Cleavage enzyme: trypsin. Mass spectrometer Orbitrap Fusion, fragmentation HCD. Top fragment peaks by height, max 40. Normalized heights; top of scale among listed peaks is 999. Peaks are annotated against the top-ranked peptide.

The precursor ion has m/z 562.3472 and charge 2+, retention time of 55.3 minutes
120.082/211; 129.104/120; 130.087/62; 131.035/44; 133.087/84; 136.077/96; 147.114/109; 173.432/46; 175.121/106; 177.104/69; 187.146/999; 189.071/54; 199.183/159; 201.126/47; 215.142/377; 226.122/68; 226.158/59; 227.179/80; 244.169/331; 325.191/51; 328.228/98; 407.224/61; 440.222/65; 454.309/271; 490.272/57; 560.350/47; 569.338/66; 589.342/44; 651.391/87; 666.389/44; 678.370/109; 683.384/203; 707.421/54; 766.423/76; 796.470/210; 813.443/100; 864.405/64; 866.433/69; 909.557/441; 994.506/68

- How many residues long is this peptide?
  A total of 10 residues.

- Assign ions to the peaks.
  147.11 = y1; 244.17 = y2; 454.31 = y4; 569.34 = y5; 683.38 = y6; 796.47 = y7; 909.56 = y8; 215.14 = b2; 328.23 = b3; 129.10 = y1-H2O; 130.09 = y1-NH3; 226.16 = y2-H2O; 187.15 = a2; 199.18 = internal-IL-CO; 227.18 = internal-IL; 440.22 = internal-INDP

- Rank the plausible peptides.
  TILINDPLPK (secure)

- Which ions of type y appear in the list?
  y1, y2, y4, y5, y6, y7 and y8.